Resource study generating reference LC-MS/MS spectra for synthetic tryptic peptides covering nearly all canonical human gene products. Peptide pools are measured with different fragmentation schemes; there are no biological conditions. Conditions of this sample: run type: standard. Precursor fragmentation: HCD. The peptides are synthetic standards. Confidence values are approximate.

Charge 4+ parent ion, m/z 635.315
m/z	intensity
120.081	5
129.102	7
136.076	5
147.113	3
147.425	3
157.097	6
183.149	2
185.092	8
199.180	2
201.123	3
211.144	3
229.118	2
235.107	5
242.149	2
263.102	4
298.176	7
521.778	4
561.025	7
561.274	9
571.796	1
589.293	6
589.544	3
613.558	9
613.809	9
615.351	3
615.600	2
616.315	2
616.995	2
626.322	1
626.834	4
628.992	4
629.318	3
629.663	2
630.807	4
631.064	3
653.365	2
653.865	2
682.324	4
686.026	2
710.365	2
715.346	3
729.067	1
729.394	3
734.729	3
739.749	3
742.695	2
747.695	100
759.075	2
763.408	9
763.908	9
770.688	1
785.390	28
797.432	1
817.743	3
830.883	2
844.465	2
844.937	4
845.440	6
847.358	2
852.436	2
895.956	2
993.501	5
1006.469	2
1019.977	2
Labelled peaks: 147.11 -> y1; 682.32 -> y17+++; 715.35 -> y18+++; 747.70 -> y19+++; 561.03 -> y19++++; 785.39 -> y20+++; 589.29 -> y20++++; 817.74 -> y21+++; 613.56 -> y21++++; 185.09 -> b2; 298.18 -> b3; 763.41 -> b13++; 129.10 -> y1-H2O; 157.10 -> a2; 630.81 -> parent-H2O++++; 631.06 -> parent-NH3++++; 183.15 -> internal PL-CO; 211.14 -> internal PL; 120.08 -> imm(F); 136.08 -> imm(Y); 561.27 -> y19++++ isotope; 589.54 -> y20++++ isotope; 613.81 -> y21++++ isotope; 763.91 -> b13++ isotope
Shortlist:
- SPLPVFLRPSDRC[+57.0215]VC[+57.0215]GGC[+57.0215]YLGK: 0.90
Chemical formula: C110H176N32O31S3; Cleavages seen: 7 of 21; Observed mass: 2537.231 Da; Residues the ladder does not order: F6-C13, V14-G21